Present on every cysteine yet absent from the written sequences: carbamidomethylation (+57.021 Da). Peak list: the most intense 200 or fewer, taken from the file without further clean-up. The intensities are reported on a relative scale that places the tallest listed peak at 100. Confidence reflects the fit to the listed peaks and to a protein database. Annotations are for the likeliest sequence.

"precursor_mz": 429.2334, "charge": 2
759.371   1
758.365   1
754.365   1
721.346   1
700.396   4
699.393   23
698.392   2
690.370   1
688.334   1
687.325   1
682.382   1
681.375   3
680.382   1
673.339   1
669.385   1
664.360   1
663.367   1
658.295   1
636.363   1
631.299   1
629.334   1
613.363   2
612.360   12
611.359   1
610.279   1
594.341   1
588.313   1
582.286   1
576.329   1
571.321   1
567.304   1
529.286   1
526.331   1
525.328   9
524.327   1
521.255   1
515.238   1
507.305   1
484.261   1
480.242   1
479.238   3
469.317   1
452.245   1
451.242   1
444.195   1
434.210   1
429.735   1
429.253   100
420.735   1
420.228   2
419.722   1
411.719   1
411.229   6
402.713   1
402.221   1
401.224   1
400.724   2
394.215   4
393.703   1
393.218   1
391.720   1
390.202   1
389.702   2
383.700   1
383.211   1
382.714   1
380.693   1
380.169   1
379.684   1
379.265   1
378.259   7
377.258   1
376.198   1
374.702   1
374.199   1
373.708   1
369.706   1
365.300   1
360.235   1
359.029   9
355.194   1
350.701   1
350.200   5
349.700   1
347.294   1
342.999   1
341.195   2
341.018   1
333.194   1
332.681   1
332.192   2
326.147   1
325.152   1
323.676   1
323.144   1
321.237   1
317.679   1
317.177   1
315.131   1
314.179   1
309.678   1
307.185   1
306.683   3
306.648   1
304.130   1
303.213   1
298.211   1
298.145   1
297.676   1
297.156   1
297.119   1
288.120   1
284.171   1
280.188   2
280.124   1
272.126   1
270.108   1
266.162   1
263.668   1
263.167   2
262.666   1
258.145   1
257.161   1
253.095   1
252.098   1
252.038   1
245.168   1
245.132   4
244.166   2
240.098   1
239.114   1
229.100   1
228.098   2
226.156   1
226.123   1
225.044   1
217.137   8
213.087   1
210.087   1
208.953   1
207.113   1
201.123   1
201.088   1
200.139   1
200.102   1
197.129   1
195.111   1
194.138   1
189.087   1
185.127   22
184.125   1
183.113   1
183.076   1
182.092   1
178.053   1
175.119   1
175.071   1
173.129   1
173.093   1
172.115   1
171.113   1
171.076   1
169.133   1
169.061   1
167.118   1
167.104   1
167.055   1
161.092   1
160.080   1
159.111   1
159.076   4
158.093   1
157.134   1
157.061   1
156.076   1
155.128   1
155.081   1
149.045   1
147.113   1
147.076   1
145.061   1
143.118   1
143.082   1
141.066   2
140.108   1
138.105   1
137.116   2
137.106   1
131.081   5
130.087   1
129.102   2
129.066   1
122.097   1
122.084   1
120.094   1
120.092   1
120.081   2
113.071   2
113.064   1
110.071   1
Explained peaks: imm. F at 120.08 | a(2) at 131.08 | b(2)-18 at 141.07 | int. SS-28 at 147.08 | int. SS-18 at 157.06 | b(2) at 159.08 | b(2)+i at 160.08 | int. TS-28 at 161.09 | y(1)-18 at 167.12 | int. TS-18 at 171.08 | int. SS at 175.07 | y(1) at 185.13 | int. TS at 189.09 | int. GK(+8.01) at 194.14 | b(3)-18 at 228.10 | b(3)-18+i at 229.10 | y(4)^2 at 263.17 | y(4)^2+i at 263.67 | y(5)-18^2 at 297.68 | y(5)^2 at 306.68 | y(5)^2+i at 307.19 | b(4)-18 at 315.13 | y(2) at 321.24 | y(6)-18^2 at 341.20 | y(6)^2 at 350.20 | y(6)^2+i at 350.70 | y(3) at 378.26 | y(3)+i at 379.27 | y(7)-18^2 at 391.72 | y(7)^2 at 400.72 | y(7)^2+i at 401.22 | parent-18^2 at 420.23 | y(4) at 525.33 | y(4)+i at 526.33 | y(5) at 612.36 | y(5)+i at 613.36 | b(7) at 673.34 | y(6)-18 at 681.38 | y(6)-18+i at 682.38 | y(6) at 699.39 | y(6)+i at 700.40
Hits: {"GTSSFGK(+8.01)R(+10.01)": 0.99}
Calculated monoisotopic mass: 856.4522 Da
Precursor mass error: +0.1 ppm
Backbone bonds with an ion: 7 of 7
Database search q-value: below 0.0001
Neutral mass: 856.452 Da

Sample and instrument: This one is from Homo sapiens. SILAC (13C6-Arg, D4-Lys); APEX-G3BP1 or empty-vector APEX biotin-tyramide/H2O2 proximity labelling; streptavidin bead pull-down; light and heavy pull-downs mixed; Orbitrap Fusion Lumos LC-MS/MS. Conditions of this sample: strain: PC-3; material: cells; extract: streptavidin pull-down of APEX-biotinylated proteins; silac mix: light empty-vector APEX control and heavy APEX-G3BP1. Enzyme: trypsin. Fragmentation: HCD; instrument: Orbitrap Fusion Lumos.